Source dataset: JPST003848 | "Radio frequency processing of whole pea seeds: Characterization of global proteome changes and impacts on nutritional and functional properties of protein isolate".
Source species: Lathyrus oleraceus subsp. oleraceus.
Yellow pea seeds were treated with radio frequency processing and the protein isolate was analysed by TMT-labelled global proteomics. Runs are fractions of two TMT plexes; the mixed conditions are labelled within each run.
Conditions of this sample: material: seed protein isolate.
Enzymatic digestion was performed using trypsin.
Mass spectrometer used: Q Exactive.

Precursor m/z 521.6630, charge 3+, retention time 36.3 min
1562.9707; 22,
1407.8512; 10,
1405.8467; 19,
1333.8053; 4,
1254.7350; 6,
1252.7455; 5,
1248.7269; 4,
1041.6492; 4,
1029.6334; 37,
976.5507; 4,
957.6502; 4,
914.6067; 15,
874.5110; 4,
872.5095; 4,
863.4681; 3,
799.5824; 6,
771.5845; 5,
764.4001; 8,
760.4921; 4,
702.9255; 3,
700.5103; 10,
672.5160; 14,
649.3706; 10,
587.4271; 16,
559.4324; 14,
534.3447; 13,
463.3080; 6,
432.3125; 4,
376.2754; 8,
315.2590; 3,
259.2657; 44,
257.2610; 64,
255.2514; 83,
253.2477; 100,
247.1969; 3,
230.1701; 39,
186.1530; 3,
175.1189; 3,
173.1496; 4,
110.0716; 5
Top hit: (+229.16)-K(+229.16)LVDDASK(+229.16)
Posterior probability: 99%
Other possibilities: none found
Chemical formula: C61[13C]12H126N13[15N]3O20 | Calculated mass: 1561.9648 Da | Backbone bonds with an ion: 7 of 7 | Residues the ladder does not order: none
Marked peaks: 376.2754 is y1, 463.3080 is y2, 534.3447 is y3, 649.3706 is y4, 764.4001 is y5, 863.4681 is y6, 976.5507 is y7, 587.4271 is b1, 700.5103 is b2, 799.5824 is b3, 914.6067 is b4, 1029.6334 is b5, 559.4324 is a1, 672.5160 is a2, 771.5845 is a3, 1562.9707 is p, 230.1701 is whole tag